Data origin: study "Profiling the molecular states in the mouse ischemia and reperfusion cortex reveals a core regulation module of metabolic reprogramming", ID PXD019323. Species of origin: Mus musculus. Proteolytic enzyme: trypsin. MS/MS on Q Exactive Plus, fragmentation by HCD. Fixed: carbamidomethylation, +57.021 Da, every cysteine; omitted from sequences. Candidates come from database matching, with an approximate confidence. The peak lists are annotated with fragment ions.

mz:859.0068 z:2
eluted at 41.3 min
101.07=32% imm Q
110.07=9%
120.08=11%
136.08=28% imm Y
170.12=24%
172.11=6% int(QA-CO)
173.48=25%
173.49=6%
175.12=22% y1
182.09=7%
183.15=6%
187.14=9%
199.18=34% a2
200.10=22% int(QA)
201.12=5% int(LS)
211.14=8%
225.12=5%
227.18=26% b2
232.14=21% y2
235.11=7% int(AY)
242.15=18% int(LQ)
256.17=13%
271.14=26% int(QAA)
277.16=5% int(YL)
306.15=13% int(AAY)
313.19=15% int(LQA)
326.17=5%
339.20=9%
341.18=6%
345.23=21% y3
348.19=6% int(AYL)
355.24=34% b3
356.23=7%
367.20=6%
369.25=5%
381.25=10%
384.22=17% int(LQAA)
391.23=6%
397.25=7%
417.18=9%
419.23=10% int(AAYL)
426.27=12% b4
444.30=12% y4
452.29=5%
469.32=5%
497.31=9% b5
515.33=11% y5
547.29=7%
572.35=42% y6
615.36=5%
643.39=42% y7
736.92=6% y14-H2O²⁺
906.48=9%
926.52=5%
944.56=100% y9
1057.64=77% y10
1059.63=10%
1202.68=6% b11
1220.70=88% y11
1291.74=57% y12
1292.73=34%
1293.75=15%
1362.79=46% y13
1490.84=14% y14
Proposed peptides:
1) LLQAAYLSK[hydroxyisobutyryl]AGAVLGR | 0.90
Mods: hydroxyisobutyrylation on K9 | Precursor mass error: +3.3 ppm | Bonds covered: 13 of 15 | Taxon: Mus musculus | Neutral mass: 1715.999 Da | Order not shown by the fragments: S8-K9